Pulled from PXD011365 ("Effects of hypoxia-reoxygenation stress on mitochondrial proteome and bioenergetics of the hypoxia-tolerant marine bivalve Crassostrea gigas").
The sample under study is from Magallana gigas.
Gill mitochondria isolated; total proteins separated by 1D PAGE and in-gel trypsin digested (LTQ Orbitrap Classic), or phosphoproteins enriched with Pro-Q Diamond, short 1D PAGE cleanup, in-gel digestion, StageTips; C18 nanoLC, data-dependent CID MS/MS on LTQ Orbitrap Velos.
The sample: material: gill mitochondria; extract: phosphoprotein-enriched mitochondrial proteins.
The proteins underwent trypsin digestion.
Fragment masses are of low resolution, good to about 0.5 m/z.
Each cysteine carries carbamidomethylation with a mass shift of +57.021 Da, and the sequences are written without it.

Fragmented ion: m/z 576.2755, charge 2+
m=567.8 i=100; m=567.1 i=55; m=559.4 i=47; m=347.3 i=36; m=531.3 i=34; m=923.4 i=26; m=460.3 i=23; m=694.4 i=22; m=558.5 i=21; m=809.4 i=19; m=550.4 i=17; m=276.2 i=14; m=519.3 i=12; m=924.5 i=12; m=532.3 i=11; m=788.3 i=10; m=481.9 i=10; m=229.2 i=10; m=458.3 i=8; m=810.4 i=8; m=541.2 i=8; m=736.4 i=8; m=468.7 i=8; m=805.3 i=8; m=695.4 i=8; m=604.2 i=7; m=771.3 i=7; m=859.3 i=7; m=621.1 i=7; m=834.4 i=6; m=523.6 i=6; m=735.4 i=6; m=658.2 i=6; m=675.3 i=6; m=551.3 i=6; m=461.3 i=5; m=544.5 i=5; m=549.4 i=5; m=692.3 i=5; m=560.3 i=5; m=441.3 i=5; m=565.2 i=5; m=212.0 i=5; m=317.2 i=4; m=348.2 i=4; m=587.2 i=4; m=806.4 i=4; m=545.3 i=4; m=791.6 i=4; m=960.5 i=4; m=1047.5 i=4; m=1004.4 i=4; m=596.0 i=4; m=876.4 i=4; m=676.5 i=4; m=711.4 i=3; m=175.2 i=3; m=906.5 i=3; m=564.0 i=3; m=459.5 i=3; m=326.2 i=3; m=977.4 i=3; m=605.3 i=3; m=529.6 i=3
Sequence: NNNDYALATR - 99%
Mods: none | Mass error: -0.2 ppm | Intensity explained: 55% | Cleavages seen: 9 of 9 | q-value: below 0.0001 | Order taken from the database: none
Marked peaks: 175.2 y1 | 276.2 y2 | 347.3 y3 | 460.3 y4 | 531.3 y5 | 694.4 y6 | 809.4 y7 | 923.4 y8 | 519.3 y9 2+ | 229.2 b2 | 458.3 b4 | 621.1 b5 | 692.3 b6 | 805.3 b7 | 876.4 b8 | 977.4 b9 | 906.5 y8-NH3 | 212.0 b2-NH3 | 326.2 b3-NH3 | 441.3 b4-NH3 | 604.2 b5-NH3 | 675.3 b6-NH3 | 788.3 b7-NH3 | 859.3 b8-NH3 | 960.5 b9-NH3 | 567.1 precursor-H2O 2+ | 461.3 y4 M+1 | 532.3 y5 M+1 | 605.3 b5-NH3 M+1 | 695.4 y6 M+1 | 806.4 b7 M+1 | 810.4 y7 M+1 | 924.5 y8 M+1